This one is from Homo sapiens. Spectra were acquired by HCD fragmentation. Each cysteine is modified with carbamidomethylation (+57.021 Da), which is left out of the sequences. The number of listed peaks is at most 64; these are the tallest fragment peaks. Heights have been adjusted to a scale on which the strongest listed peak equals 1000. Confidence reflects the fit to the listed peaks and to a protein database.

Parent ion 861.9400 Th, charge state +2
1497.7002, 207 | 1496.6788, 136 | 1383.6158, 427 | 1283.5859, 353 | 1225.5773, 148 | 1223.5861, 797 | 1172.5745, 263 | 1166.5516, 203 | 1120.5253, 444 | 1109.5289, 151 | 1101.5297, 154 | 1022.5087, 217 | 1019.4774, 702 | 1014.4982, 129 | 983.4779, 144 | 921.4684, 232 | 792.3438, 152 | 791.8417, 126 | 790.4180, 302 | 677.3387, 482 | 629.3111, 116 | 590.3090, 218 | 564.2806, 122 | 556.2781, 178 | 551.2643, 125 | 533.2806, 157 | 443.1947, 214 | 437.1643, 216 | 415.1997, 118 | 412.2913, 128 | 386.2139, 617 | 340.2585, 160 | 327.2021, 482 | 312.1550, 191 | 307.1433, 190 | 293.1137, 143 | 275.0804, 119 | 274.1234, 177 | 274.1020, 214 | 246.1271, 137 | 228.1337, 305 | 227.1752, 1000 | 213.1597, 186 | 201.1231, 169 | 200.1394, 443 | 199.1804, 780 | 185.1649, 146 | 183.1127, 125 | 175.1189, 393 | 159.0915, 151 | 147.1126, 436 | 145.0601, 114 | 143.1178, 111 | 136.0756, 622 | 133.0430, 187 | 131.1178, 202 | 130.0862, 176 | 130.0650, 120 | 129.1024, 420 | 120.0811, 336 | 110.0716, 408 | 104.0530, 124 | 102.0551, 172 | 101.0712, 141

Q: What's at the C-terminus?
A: The residue is arginine (R).

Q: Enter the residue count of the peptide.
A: The peptide is 16 residues long.

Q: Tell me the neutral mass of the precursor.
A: Mass (neutral) 1721.865 Da, computed as (m/z − 1.00728) × 2.

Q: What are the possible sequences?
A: ILLCGGSTMLSGFPNR
Probability correct: 99%

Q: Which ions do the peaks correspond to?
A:
y1 175.12
y3 386.21
y4 533.28
y5 590.31
y6 677.34
y7 790.42
y8 921.47
y9 1022.51
y10 1109.53
y11 1166.55
y12 1223.59
y13 1383.62
y14 1496.68
b2 227.18
b3 340.26
b12-18 1172.57
a2 199.18
internal GS 145.06
internal LS-18 183.11
internal LS 201.12
internal LC-28 246.13
internal LC 274.12
internal CGG 275.08
Imm-M 104.05
Imm-F 120.08
Imm-C(cam) 133.04

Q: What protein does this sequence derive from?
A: Actin-like protein 7A (ACTL7A, Q9Y615), residues 358 to 373.

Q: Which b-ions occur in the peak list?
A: b2 and b3.